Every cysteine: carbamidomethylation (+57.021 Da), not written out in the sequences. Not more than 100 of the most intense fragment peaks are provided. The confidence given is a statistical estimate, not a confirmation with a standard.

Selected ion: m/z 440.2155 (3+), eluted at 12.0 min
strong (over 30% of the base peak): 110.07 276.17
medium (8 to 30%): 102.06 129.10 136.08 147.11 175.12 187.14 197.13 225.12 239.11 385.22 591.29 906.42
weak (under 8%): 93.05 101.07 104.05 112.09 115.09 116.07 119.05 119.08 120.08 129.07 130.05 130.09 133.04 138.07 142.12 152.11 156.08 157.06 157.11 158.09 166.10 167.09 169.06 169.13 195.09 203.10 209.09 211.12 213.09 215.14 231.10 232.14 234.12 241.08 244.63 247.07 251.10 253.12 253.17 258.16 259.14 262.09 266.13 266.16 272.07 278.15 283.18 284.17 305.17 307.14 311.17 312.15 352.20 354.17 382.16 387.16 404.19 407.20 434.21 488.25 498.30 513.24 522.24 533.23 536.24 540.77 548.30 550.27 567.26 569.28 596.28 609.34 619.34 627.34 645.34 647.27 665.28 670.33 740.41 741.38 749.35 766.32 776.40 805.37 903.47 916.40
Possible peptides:
  HTCYLRPDTR - 98%
Mods: only the fixed ones
Monoisotopic mass: 1317.6248 Da
Intensity explained: 49%
Bonds covered: 5 of 9
Precursor neutral mass: 1317.625 Da
Order taken from the database: C3-R6, P7-D8
Explained peaks: 175.12 = y1 +R; 276.17 = y2 +T; 488.25 = y4 +PD; 244.63 = y4++; 540.77 = y8++; 591.29 = y9++ +T; 239.11 = b2 +HT; 522.24 = b8++; 157.11 = y1-H2O; 158.09 = y1-NH3; 258.16 = y2-H2O; 259.14 = y2-NH3; 740.41 = y6-NH3; 903.47 = y7-NH3; 407.20 = b6-H2O++; 513.24 = b8-H2O++; 211.12 = a2; 434.21 = precursor-H2O+++; 213.09 = PD internal; 262.09 = TC internal; 110.07 = immonium H; 112.09 = immonium R-NH3; 133.04 = immonium C(cam); 136.08 = immonium Y

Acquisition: Protein cleavage by trypsin. Ion dissociation was performed by HCD.